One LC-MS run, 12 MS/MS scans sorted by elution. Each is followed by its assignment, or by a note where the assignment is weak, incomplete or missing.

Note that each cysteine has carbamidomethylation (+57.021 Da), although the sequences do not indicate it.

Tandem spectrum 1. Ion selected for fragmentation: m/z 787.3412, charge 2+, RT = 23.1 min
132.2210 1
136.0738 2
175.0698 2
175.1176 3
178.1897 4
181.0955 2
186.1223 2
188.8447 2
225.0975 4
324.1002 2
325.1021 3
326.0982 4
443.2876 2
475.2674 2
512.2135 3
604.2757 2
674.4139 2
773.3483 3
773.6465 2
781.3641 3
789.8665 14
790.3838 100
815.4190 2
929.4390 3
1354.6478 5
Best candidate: no confident match

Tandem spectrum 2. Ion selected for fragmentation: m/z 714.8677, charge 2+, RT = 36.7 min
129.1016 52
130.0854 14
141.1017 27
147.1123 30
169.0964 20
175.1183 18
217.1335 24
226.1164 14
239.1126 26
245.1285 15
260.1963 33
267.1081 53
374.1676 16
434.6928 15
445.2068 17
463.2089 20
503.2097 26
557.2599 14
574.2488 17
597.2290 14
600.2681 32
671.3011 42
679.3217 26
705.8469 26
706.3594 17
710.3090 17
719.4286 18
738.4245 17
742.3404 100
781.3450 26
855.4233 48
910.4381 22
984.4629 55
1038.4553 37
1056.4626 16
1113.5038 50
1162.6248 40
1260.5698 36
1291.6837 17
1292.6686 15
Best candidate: HEDTNLASSTIIK (confidence 99%)
Formula: C60H101N17O23
Precursor error: -3.3 ppm
Source protein: S-arrestin (SAG, P10523)
Residues whose order the peaks leave open: H1-E2, D3-N5, S9-T10
Ions assigned:
y(1)-H2O	129.1016
y(1)-NH3	130.0854
y(1)	147.1123
a(2)	239.1126
y(2)	260.1963
b(2)	267.1081
b(8)²⁺	434.6928
b(5)	597.2290
precursor-NH3²⁺	706.3594
b(6)	710.3090
y(7)	719.4286
b(7)	781.3450
b(10)-H2O	1038.4553
b(10)	1056.4626
y(11)	1162.6248
Likely interfering peptide: APFEEIAAHCGAR, 2+, precursor 714.84. Ions: b(2) 169.0964, y(1) 175.1183, b(4) 445.2068, y(4) 463.2089, b(5) 574.2488, y(5) 600.2681, y(6) 671.3011, y(7) 742.3404, y(8) 855.4233, y(9) 984.4629, y(10) 1113.5038, y(11) 1260.5698

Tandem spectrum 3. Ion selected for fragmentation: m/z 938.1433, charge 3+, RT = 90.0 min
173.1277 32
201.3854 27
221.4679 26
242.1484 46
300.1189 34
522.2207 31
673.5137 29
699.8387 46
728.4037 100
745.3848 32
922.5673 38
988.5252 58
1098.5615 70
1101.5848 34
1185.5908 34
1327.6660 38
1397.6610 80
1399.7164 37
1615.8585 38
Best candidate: LQPHNLADVLTVNPDSPASDPTVFHK (confidence 90%)
Formula: C125H194N34O40
Precursor error: -3.9 ppm
Source protein: Non-receptor tyrosine-protein kinase TYK2 (TYK2, P29597)
Residues whose order the peaks leave open: L1-Q2, P3-V9, T11-N13, P14-D15, P17-D20, P21-K26
Ions assigned:
b(2)	242.1484
int. PDS	300.1189
y(6)	728.4037
b(9)	988.5252
y(10)	1098.5615
b(10)	1101.5848
y(11)	1185.5908
y(13)	1397.6610

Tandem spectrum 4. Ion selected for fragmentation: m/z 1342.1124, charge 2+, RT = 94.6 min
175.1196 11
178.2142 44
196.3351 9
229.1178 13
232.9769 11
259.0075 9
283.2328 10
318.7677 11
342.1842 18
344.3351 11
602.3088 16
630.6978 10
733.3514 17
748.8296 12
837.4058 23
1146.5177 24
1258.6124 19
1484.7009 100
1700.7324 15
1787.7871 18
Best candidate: VEYPIMYSTDPENGHIFNCIQR (confidence 90%)
Formula: C118H175N31O37S2
Precursor error: -3.9 ppm
Source protein: Glutathione S-transferase 3, mitochondrial (MGST3, O14880)
Residues whose order the peaks leave open: V1-E2, P4-I5, S8-D10, P11-E12, N13-I16, F17-Q21
Ions assigned:
y(1)	175.1196
b(2)	229.1178
int. PIM	342.1842
b(5)	602.3088
b(6)	733.3514
y(6)	837.4058
y(19)²⁺	1146.5177
y(10)	1258.6124
y(12)	1484.7009
y(15)	1787.7871

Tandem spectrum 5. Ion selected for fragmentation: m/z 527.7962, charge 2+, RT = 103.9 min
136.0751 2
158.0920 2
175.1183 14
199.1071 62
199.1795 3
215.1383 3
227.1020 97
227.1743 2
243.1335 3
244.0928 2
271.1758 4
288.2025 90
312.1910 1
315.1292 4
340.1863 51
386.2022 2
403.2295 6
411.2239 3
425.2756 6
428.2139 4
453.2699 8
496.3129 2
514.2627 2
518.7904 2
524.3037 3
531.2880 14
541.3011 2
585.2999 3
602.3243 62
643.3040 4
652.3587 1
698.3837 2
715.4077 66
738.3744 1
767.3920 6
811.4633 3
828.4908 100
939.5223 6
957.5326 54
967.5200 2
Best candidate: PELKLDPSR (confidence 55%); else EPLLKDPSR (confidence 10%)
Ions assigned under the best match:
y(1)-NH3	158.0920
y(1)	175.1183
a(2)	199.1071
int. EL-CO	215.1383
b(2)	227.1020
int. EL	243.1335
a(3)	312.1910
b(3)	340.1863
precursor-H2O²⁺	518.7904
y(6)-NH3	698.3837
y(6)	715.4077
y(7)-NH3	811.4633
y(7)	828.4908
y(8)-H2O	939.5223
y(8)	957.5326

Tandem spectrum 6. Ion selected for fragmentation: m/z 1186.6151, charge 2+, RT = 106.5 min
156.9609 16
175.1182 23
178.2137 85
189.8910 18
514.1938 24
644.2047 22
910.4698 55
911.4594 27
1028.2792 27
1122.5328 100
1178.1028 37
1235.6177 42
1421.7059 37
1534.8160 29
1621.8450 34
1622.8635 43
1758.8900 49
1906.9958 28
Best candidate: MLAQAVHSLSVIPDSGYISEVR (confidence 90%)
Formula: C104H170N28O33S
Precursor error: -2.1 ppm
Source protein: TNF receptor-associated factor 6 (TRAF6, Q9Y4K3)
Residues whose order the peaks leave open: M1-V6, S10-V11, P13-D14, S15-V21
Ions assigned:
y(1)	175.1182
y(8)	910.4698
y(10)	1122.5328
precursor-NH3²⁺	1178.1028
y(11)	1235.6177
y(13)	1421.7059
y(14)	1534.8160
y(15)	1621.8450
y(16)	1758.8900

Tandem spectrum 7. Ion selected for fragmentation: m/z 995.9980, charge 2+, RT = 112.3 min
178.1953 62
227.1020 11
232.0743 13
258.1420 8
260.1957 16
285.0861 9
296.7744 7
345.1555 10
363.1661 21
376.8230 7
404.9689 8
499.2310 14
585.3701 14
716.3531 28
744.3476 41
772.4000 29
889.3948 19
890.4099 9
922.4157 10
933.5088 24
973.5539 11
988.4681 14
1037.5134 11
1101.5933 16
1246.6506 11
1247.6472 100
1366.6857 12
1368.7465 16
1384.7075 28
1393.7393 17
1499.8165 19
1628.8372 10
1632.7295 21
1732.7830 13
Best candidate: FSQMLHPIFEEASDVIK (confidence 90%)
Formula: C91H139N21O27S
Precursor error: -2.8 ppm
Source protein: Endoplasmic reticulum resident protein 44 (ERP44, Q9BS26)
Residues whose order the peaks leave open: F1-Q3, M4-L5, P7-I8, F9-D14, I16-K17
Ions assigned:
y(2)	260.1957
b(3)-H2O	345.1555
b(3)	363.1661
a(6)	716.3531
b(6)	744.3476
y(9)	1037.5134
y(11)	1247.6472
y(12)-H2O	1366.6857
y(12)	1384.7075
y(14)	1628.8372
b(14)	1632.7295

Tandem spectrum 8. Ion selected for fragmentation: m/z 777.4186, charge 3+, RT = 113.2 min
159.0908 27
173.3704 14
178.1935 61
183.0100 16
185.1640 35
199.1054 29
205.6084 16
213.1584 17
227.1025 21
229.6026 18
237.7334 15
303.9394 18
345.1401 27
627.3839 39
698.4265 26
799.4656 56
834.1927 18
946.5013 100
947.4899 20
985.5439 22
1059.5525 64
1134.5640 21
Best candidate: VLPEPPRAEDQLWTAPELLR (confidence 90%)
Formula: C106H168N28O31
Precursor error: -3.9 ppm
Source protein: Retinal guanylyl cyclase 1 (GUCY2D, Q02846)
Residues whose order the peaks leave open: V1-L2, P3-E4, P5-L12, P16-R20
Ions assigned:
Imm-W	159.0908
a(2)	185.1640
int. PE-CO	199.1054
b(2)	213.1584
int. PE	227.1025
y(5)	627.3839
y(6)	698.4265
y(7)	799.4656
y(16)²⁺	946.5013
y(8)	985.5439
y(18)²⁺	1059.5525

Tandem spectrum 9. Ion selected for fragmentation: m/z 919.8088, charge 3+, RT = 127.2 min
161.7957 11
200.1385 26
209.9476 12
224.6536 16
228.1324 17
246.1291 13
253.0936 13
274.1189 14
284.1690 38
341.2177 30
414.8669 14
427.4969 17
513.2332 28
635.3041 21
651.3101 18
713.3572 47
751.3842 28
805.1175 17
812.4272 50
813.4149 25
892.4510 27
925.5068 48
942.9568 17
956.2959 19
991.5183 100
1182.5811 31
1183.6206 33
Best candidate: NLLLGEHDVPLTCIEQIVTVNDHK (confidence 90%)
Formula: C120H197N33O39S
Precursor error: -4.4 ppm
Source protein: Myotubularin-related protein 10 (MTMR10, Q9NXD2)
Residues whose order the peaks leave open: N1-L2, L4-D8, P10-Q16, T19-D22, H23-K24
Ions assigned:
a(2)	200.1385
b(2)	228.1324
int. HD	253.0936
int. CI	274.1189
y(2)	284.1690
b(3)	341.2177
y(6)	713.3572
y(7)	812.4272
b(8)	892.4510
y(8)	925.5068
b(9)	991.5183

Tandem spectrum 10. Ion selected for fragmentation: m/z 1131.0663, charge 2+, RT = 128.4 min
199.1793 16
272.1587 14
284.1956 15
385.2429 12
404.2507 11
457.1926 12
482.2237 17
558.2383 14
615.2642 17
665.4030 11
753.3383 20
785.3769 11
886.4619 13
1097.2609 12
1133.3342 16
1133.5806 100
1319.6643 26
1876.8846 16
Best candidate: ILGTPTEETWPGILSNEEFK (confidence 90%)
Formula: C103H157N23O34
Precursor error: -3.7 ppm
Source protein: Cyclin-dependent kinase 16 (CDK16, Q00536)
Residues whose order the peaks leave open: I1-G3, P5-T9, P11-L14, S15-K20
Ions assigned:
a(2)	199.1793
int. LGT	272.1587
b(3)	284.1956
b(4)	385.2429
int. PTEE	457.1926
int. PTEET	558.2383
y(6)	753.3383
y(10)	1133.5806
y(11)	1319.6643
y(16)	1876.8846

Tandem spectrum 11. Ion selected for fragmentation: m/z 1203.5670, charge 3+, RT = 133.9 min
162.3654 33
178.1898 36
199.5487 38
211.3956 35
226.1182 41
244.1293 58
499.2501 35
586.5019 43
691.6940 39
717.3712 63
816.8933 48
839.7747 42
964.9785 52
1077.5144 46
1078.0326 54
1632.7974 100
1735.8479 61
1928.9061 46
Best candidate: SVGVGDDPVGESLENPQPQAPLGMMTGLDHYIER (confidence 60%)
Ions assigned:
b(3)-H2O	226.1182
b(3)	244.1293
y(5)	717.3712
y(14)²⁺	816.8933
y(17)²⁺	964.9785
y(19)²⁺	1077.5144
y(14)	1632.7974
y(17)	1928.9061

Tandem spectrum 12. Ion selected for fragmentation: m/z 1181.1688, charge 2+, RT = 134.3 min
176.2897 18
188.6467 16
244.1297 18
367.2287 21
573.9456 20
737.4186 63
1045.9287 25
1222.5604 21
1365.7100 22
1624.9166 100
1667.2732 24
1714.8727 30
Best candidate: [Gln->pyro-Glu]-QAIVDKVPSVSSSALVSSLHLLK (confidence 60%)
Ions assigned:
int. DK	244.1297
b(7)	737.4186
y(16)	1624.9166

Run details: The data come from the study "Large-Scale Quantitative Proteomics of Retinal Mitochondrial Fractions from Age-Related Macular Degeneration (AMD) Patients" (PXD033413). Organism of origin: Homo sapiens. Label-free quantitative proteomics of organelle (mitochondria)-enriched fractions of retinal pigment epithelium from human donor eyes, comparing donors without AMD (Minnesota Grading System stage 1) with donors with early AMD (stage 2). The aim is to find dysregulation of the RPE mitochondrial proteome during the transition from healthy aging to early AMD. Sample conditions: material: retinal pigment epithelium, organelle-enriched fraction; clinical group: early AMD (Minnesota Grading System stage 2). The proteins underwent trypsin digestion. Measured on Orbitrap Fusion Lumos.